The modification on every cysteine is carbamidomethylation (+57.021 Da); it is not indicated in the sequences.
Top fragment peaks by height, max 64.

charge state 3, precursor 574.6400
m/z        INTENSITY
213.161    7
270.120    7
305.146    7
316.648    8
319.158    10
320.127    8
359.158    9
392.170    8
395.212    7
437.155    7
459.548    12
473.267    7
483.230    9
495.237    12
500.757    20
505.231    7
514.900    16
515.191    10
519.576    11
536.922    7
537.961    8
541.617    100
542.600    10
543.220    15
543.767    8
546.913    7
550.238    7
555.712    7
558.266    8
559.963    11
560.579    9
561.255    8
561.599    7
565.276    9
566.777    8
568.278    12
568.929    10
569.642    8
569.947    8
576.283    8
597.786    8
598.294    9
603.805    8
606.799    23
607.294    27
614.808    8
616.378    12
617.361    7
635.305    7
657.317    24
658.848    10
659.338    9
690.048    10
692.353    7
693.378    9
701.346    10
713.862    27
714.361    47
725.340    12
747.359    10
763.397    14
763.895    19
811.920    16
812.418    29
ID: VPVITPDFKDYKDGK - near certain
Molecular formula: C80H124N18O24
Precursor mass error: -3.1 ppm
Bond coverage: 9 of 14
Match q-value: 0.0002
Assigned peaks: {"y3": 319.158, "y8^2": 500.757, "y14^3": 541.617, "y9^2": 558.266, "y10-H2O^2": 597.786, "y10-NH3^2": 598.294, "y10^2": 606.799, "y11^2": 657.317, "b12-H2O^2": 693.378, "y12^2": 713.862, "y6": 725.340, "y13^2": 763.397, "y13^2+i": 763.895, "y14^2": 811.920, "y14^2+i": 812.418}

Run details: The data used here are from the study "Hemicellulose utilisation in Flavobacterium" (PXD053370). Taxonomy: Flavobacterium sp. F52. Sample conditions: strain: DSM2064 (UW101); material: whole cells; medium: minimal A medium with xyloglucan. The protein sample was treated with trypsin for digestion. Measurements were performed with Orbitrap Fusion as the instrument.